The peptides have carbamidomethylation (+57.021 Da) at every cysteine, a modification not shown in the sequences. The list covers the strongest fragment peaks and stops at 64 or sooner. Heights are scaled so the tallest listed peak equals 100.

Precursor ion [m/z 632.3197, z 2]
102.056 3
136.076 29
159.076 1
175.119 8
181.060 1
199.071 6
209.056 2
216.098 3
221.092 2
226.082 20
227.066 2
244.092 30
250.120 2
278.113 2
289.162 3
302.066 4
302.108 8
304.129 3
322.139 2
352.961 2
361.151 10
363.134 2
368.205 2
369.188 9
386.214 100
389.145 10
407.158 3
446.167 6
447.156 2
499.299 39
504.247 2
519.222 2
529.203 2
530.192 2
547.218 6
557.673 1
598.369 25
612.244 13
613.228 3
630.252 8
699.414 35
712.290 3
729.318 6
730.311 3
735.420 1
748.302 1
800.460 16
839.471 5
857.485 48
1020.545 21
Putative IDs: {"ENYGTTVIPNR": "near certain"}
Molecular formula: C54H86N16O19; Error: -0.5 ppm; Share of listed intensity explained: 84%; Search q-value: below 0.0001; Taxon: Liquorilactobacillus hordei; Precursor neutral mass: 1262.625 Da; Stretches of unproven order: E1-N2
Peak assignments:
y1	175.119
y2	289.162
y3	386.214
y4	499.299
y5	598.369
y6	699.414
y7	800.460
y8	857.485
y9	1020.545
b2	244.092
b3	407.158
y3-H2O	368.205
y3-NH3	369.188
y8-H2O	839.471
b2-H2O	226.082
b2-NH3	227.066
b3-H2O	389.145
b4-H2O	446.167
b4-NH3	447.156
b5-H2O	547.218
a1	102.056
a2	216.098
internal GT	159.076
internal YG	221.092
internal NY-CO	250.120
internal NY	278.113
internal YGT-H2O	304.129
internal YGT	322.139
imm(Y)	136.076

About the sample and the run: Conditions of this sample: organism: Liquorilactobacillus hordei; strain: TMW 1.1822; material: whole culture cells; treatment: none (single culture); time: 10 hour; medium: water kefir medium. Protease: trypsin. MS/MS on Q Exactive HF, fragmentation by HCD.